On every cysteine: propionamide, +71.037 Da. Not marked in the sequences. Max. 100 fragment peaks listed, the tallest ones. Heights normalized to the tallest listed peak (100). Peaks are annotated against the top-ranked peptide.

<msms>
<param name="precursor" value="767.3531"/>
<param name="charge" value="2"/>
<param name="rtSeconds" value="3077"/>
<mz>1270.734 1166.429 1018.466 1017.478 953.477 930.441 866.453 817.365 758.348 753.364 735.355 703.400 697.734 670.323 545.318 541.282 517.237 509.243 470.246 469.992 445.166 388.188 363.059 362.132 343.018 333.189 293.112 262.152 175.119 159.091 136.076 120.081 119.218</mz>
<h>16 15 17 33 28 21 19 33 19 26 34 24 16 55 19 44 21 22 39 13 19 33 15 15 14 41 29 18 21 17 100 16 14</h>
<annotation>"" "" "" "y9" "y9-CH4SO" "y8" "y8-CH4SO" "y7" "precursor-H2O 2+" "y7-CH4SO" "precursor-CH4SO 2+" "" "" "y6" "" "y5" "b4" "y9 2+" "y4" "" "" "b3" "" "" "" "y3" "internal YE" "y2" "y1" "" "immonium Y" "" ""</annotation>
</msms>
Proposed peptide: (pyro)-QLYESLM(ox)EAHASR, high, 99%
Molecular formula: C65H100N18O23S
Calculated monoisotopic mass: 1532.6929 Da
Precursor error: -0.8 ppm
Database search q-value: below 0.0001
Source protein: Protein MIX23 (MIX23, A4FUI1)
Taxon: Bos taurus
Stretches of unproven order: Q1-Y3

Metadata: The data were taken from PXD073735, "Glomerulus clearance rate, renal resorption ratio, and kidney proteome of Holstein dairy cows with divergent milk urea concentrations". Origin (species): Bos taurus. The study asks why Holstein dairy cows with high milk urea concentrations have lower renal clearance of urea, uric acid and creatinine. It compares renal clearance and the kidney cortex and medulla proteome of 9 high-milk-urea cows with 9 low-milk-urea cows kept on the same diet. Sample conditions: strain: German Holstein; material: kidney cortex and medulla; medium: total mixed ration, 15% crude protein. Proteolysis: trypsin. Measurements were performed with Q Exactive HF as the instrument.